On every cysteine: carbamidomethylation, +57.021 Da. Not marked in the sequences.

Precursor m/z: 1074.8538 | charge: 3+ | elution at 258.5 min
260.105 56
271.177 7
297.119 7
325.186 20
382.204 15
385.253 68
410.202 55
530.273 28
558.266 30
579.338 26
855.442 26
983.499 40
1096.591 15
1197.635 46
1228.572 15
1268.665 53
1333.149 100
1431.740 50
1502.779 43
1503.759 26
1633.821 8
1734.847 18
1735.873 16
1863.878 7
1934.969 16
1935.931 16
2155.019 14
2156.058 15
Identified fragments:
y(3) 385.253
y(5) 579.338
y(7) 855.442
y(8) 983.499
y(9) 1096.591
y(10) 1197.635
y(11) 1268.665
y(12) 1431.740
y(13) 1502.779
y(14) 1633.821
y(15) 1734.847
y(16) 1863.878
y(17) 1934.969
y(19) 2155.019
y(23)++ 1333.149
b(2) 260.105
b(6) 558.266
y(2)-NH3 271.177
a(6) 530.273
PIN internal 325.186
Top candidate: MQAGGLPINWGYAETMAYATLQFEGHPIR
Reliability: 0.99
Mods: none | Formula: C146H216N38O41S2 | Precursor error: -1.0 ppm | Explained intensity: 80% | Backbone bonds with an ion: 16 of 28 | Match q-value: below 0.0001 | Source protein: 2-oxoglutarate dehydrogenase E1 component (sucA, Q88FA9)

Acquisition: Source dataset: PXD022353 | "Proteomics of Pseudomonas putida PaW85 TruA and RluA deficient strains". The sample analysed here came from Pseudomonas putida KT2440. Sample details: strain: PaW85 (KT2440 isogenic); material: whole cells; genotype: wild type; medium: M9 glucose + casamino acids; time: mid-log phase. Proteolytic enzyme: trypsin. For these measurements the instrument was LTQ Orbitrap XL.